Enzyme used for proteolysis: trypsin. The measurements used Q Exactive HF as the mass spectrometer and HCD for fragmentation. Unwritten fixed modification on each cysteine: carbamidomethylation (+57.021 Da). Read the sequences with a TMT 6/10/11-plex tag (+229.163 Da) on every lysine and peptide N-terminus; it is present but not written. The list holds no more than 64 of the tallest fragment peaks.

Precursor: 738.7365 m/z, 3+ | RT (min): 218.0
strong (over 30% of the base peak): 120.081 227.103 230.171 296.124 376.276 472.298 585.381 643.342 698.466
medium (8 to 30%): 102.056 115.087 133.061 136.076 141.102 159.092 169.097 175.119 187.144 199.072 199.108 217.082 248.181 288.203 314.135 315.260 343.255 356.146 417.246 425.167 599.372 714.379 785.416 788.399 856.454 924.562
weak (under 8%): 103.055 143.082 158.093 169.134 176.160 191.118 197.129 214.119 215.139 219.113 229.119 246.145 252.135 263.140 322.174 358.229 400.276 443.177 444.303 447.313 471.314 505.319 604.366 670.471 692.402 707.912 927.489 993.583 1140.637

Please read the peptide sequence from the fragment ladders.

From precursor m/z 738.7365 and charge 3+, the neutral mass comes to 2213.188 Da.

y series, C-terminal residue first, counted from water plus a proton (19.018):
y1 175.119: +156.101 = R
y2 288.203: +113.084 = L/I
y3 417.246: +129.043 = E
y5 643.342: +226.096 = perhaps E + P (order unknown)
y6 714.379: +71.037 = A
y7 785.416: +71.037 = A
y8 856.454: +71.038 = A
y9 927.489: +71.035 = A
The gap from the last y ion to the whole peptide (MH+) is 1286.71, which corresponds to residues not identified by this step

b ladder as read from the N-terminus, with a proton (1.007) as the base:
b1 343.255: +342.248 = L/I with the terminal +229.16
b2 472.298: +129.043 = E
b3 585.381: +113.083 = L/I
b4 698.466: +113.085 = L/I
b6 924.562: +226.096 = perhaps E + P (order unknown)
b8 1140.637: +216.075 = perhaps D + T, or E + S (order unknown)

b 1140.637 plus y 927.489 differs from the neutral mass plus two protons by 147.08 = F

So far the sequence reads LELL(226.096 Da)(216.075 Da)FAAAA(226.096 Da)ELR, with masses in place of the unread parts. L is written for L/I.

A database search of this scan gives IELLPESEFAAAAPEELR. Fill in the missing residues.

PE weighs 226.095, for the gap of 226.096.
SE weighs 216.075, for the gap of 216.075.
PE weighs 226.095, for the gap of 226.096.
The peptide's calculated mass is 2213.178 Da.

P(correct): 99%
Explained peaks:
698.47: b(4)+
120.08: F immonium
230.17: intact tag
585.38: b(3)+
227.10: internal PE
643.34: y(5)+
296.12: internal PES-H2O
472.30: b(2)+
199.11: internal PE-CO
288.20: y(2)+
175.12: y(1)+
343.26: b(1)+
199.07: internal ES-H2O
169.10: internal AP
714.38: y(6)+
924.56: b(6)+
315.26: a(1)+
856.45: y(8)+
102.06: E immonium
356.15: internal PEE
217.08: internal ES
785.42: y(7)+
314.14: internal PES
417.25: y(3)+
141.10: internal AP-CO
115.09: internal AA-CO
219.11: internal FA
158.09: y(1)-NH3+
443.18: internal PESE
670.47: a(4)+
191.12: internal FA-CO
444.30: a(2)+
927.49: y(9)+
214.12: internal AAA
1140.64: b(8)+
322.17: y(5)++
143.08: internal AA
993.58: b(7)-H2O+